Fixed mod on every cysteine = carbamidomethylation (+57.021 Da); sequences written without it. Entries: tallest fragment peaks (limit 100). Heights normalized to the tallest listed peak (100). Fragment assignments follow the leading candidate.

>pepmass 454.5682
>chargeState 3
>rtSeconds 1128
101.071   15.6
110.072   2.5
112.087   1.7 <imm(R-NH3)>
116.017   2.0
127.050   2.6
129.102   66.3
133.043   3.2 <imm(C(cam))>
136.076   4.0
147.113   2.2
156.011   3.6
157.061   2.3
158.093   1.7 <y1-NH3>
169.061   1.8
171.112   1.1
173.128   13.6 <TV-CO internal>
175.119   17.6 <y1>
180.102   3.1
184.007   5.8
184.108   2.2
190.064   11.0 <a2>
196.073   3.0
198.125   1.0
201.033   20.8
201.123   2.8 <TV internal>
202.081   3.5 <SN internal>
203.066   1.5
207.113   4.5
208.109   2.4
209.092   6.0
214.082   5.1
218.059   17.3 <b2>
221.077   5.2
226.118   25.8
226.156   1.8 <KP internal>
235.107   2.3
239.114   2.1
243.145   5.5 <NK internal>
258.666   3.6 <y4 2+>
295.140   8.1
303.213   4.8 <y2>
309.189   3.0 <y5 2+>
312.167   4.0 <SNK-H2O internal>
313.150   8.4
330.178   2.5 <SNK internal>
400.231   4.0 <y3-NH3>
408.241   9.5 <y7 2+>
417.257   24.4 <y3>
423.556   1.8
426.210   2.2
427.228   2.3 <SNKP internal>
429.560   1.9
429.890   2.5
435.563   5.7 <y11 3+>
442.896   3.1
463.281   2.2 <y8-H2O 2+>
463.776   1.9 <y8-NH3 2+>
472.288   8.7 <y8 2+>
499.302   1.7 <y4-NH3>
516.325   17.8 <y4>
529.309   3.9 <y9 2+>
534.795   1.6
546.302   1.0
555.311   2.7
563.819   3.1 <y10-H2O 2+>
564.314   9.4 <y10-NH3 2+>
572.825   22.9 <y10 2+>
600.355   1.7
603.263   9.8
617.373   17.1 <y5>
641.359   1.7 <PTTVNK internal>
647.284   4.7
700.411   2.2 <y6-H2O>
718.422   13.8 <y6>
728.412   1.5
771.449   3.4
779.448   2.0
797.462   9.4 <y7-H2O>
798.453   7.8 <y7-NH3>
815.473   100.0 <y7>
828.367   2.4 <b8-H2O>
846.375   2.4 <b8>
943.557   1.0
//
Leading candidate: GCSNKPTTVNKR
Confidence: very strong
Modified residues: only the fixed ones | Formula: C54H96N20O19S | Explained intensity: 60% | Protein: Protein NEDD1 (NEDD1, Q8NHV4) | Organism: Homo sapiens

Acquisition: Organism(s): Homo sapiens. Recorded for this sample: material: cell line; strain: PEO4. Digestion was done with trypsin. Fragment ions were generated by HCD.